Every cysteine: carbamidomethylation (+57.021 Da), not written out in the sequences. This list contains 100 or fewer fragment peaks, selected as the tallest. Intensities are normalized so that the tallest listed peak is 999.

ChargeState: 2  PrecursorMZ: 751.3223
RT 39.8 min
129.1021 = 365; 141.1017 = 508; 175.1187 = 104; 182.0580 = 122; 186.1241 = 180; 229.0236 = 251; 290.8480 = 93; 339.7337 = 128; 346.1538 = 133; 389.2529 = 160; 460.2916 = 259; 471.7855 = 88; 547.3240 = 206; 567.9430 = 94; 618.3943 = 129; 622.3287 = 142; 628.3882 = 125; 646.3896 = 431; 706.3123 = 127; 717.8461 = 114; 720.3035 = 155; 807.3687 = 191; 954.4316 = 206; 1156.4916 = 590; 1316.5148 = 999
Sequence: GKCEDHSPMKTDP, outside chance
Measured neutral mass: 1500.630 Da
Ions assigned: 186.1241 = b(2); 346.1538 = b(3); 1156.4916 = y(10); 1316.5148 = y(11)

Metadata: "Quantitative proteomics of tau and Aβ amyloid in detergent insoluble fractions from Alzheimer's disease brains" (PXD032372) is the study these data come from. Source organism: Homo sapiens. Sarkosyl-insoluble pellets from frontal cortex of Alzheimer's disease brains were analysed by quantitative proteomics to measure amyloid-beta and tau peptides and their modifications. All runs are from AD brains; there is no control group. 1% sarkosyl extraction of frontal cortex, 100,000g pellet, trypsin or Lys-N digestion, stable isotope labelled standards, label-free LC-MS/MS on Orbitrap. The sample: material: frontal cortex; clinical group: Alzheimer's disease. The protein sample was treated with Lys-N for digestion. Mass spectrometer: Orbitrap Eclipse. Fragmentation method: HCD.